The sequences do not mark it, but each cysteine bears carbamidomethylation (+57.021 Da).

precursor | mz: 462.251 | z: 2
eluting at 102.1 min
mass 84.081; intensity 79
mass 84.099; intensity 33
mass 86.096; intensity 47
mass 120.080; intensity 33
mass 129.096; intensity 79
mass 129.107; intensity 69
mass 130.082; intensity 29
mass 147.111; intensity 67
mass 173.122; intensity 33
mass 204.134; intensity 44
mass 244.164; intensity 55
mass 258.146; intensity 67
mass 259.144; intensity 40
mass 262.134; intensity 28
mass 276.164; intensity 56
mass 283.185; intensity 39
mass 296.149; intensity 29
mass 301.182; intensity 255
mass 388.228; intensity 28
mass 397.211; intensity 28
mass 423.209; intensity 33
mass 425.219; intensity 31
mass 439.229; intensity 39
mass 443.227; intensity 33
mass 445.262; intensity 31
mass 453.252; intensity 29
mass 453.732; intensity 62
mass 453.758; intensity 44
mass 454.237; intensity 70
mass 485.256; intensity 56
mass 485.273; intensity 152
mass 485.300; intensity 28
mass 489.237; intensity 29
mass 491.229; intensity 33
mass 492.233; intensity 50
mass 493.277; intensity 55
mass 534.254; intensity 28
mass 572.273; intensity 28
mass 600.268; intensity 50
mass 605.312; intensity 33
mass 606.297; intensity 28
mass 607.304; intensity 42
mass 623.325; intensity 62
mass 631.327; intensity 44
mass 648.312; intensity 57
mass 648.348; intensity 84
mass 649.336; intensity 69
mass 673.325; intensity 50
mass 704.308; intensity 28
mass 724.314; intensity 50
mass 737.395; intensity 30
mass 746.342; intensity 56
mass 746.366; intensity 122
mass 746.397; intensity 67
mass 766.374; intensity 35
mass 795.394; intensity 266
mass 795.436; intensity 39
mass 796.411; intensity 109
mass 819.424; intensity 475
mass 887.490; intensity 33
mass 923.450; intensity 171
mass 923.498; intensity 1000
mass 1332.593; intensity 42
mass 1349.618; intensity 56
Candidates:
* KFYPSPGK - confident, 99%
Monoisotopic mass: 922.4913 Da
Intensity explained: 47%
Explained peaks:
mass 84.081; intensity 79; id imm(K-NH3)
mass 84.099; intensity 33; id ?
mass 86.096; intensity 47; id ?
mass 120.080; intensity 33; id imm(F)
mass 129.096; intensity 79; id ?
mass 129.107; intensity 69; id ?
mass 130.082; intensity 29; id ?
mass 147.111; intensity 67; id y1
mass 173.122; intensity 33; id ?
mass 204.134; intensity 44; id y2
mass 244.164; intensity 55; id ?
mass 258.146; intensity 67; id ?
mass 259.144; intensity 40; id b2-NH3
mass 262.134; intensity 28; id ?
mass 276.164; intensity 56; id b2
mass 283.185; intensity 39; id ?
mass 296.149; intensity 29; id ?
mass 301.182; intensity 255; id y3
mass 388.228; intensity 28; id ?
mass 397.211; intensity 28; id ?
mass 423.209; intensity 33; id ?
mass 425.219; intensity 31; id ?
mass 439.229; intensity 39; id b3
mass 443.227; intensity 33; id ?
mass 445.262; intensity 31; id ?
mass 453.252; intensity 29; id parent-H2O++
mass 453.732; intensity 62; id parent-NH3++
mass 453.758; intensity 44; id ?
mass 454.237; intensity 70; id parent-NH3++ isotope
mass 485.256; intensity 56; id ?
mass 485.273; intensity 152; id y5
mass 485.300; intensity 28; id ?
mass 489.237; intensity 29; id ?
mass 491.229; intensity 33; id ?
mass 492.233; intensity 50; id ?
mass 493.277; intensity 55; id ?
mass 534.254; intensity 28; id ?
mass 572.273; intensity 28; id ?
mass 600.268; intensity 50; id ?
mass 605.312; intensity 33; id b5-H2O
mass 606.297; intensity 28; id b5-NH3
mass 607.304; intensity 42; id ?
mass 623.325; intensity 62; id b5
mass 631.327; intensity 44; id ?
mass 648.312; intensity 57; id ?
mass 648.348; intensity 84; id y6
mass 649.336; intensity 69; id ?
mass 673.325; intensity 50; id ?
mass 704.308; intensity 28; id ?
mass 724.314; intensity 50; id ?
mass 737.395; intensity 30; id ?
mass 746.342; intensity 56; id ?
mass 746.366; intensity 122; id ?
mass 746.397; intensity 67; id ?
mass 766.374; intensity 35; id ?
mass 795.394; intensity 266; id y7
mass 795.436; intensity 39; id ?
mass 796.411; intensity 109; id ?
mass 819.424; intensity 475; id ?
mass 887.490; intensity 33; id ?
mass 923.450; intensity 171; id ?
mass 923.498; intensity 1000; id parent
mass 1332.593; intensity 42; id ?
mass 1349.618; intensity 56; id ?

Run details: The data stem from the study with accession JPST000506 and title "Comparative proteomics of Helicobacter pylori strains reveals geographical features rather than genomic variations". The peptides result from digestion with trypsin.